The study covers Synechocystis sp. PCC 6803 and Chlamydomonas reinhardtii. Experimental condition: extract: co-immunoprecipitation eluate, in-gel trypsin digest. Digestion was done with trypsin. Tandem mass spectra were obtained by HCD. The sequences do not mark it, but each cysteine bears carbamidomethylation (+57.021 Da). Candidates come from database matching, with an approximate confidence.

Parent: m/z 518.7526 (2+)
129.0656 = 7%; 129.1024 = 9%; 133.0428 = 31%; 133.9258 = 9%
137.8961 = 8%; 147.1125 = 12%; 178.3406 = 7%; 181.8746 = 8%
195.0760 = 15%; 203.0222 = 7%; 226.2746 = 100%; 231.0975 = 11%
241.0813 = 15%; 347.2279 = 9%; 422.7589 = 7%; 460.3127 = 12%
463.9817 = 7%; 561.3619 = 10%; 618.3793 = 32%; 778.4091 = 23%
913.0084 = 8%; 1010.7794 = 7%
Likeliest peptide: EECGTITVK
Estimated confidence: confident, 99%
Molecular formula: C42H73N11O17S
Calculated mass: 1035.4907 Da
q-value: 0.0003
Precursor neutral mass: 1035.491 Da
Annotated peaks:
129.0656 = 7% none; 129.1024 = 9% y1-H2O; 133.0428 = 31% imm(C(cam)); 133.9258 = 9% none
137.8961 = 8% none; 147.1125 = 12% y1; 178.3406 = 7% none; 181.8746 = 8% none
195.0760 = 15% none; 203.0222 = 7% none; 226.2746 = 100% none; 231.0975 = 11% a2
241.0813 = 15% b2-H2O; 347.2279 = 9% y3; 422.7589 = 7% none; 460.3127 = 12% y4
463.9817 = 7% none; 561.3619 = 10% y5; 618.3793 = 32% y6; 778.4091 = 23% y7
913.0084 = 8% none; 1010.7794 = 7% none